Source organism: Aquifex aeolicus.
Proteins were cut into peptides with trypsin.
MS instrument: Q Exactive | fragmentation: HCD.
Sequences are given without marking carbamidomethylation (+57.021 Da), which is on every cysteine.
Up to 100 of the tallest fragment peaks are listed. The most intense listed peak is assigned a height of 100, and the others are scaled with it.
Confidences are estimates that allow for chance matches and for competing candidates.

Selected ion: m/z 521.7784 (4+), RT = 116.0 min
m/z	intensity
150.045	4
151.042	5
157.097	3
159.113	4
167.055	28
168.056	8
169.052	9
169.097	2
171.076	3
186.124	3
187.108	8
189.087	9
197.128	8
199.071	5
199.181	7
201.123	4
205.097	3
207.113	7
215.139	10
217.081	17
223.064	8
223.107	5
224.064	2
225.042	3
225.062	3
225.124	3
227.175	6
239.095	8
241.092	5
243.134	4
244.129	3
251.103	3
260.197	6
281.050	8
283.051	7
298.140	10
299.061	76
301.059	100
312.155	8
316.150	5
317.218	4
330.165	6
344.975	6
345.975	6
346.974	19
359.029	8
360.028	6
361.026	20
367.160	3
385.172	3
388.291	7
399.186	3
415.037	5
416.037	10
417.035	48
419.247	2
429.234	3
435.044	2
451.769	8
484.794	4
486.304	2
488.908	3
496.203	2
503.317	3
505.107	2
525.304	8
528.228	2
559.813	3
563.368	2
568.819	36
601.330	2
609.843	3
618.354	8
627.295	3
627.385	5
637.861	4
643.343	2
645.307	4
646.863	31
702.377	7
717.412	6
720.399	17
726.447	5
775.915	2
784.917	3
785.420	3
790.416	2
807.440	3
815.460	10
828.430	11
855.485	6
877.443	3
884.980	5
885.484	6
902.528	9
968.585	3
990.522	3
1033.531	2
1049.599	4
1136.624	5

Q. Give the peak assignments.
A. a(2) at 159.113, b(2)-H2O at 169.097, b(2) at 187.108, internal GVS at 244.129, y(2) at 260.197, b(3)-H2O at 298.140, internal SEL-H2O at 312.155, b(3) at 316.150, internal SEL at 330.165, y(3) at 388.291, b(4) at 429.234, y(8)^2 at 451.769, y(4) at 503.317, y(9)^2 at 525.304, y(10)-H2O^2 at 559.813, y(10)^2 at 568.819, y(11)-NH3^2 at 609.843, y(11)^2 at 618.354, b(6)-H2O at 627.295, y(12)-H2O^2 at 637.861, b(6) at 645.307, y(12)^2 at 646.863, y(6) at 717.412, y(13)^2 at 720.399, y(14)-H2O^2 at 775.915, y(14)^2 at 784.917, y(14)^2 13C at 785.420, y(15)^2 at 828.430, y(16)^2 at 884.980, y(16)^2 13C at 885.484, y(8) at 902.528, y(9) at 1049.599, y(10) at 1136.624

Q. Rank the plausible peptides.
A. VSELSEFGVSFGKDVDKIK (almost certain)

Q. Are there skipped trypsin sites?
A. Uncut after K13 and K17; total 2.

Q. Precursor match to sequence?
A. Compared with the calculated m/z (521.7782), the error amounts to +0.4 ppm.

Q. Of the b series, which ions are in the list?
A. b2, b3, b4 and b6.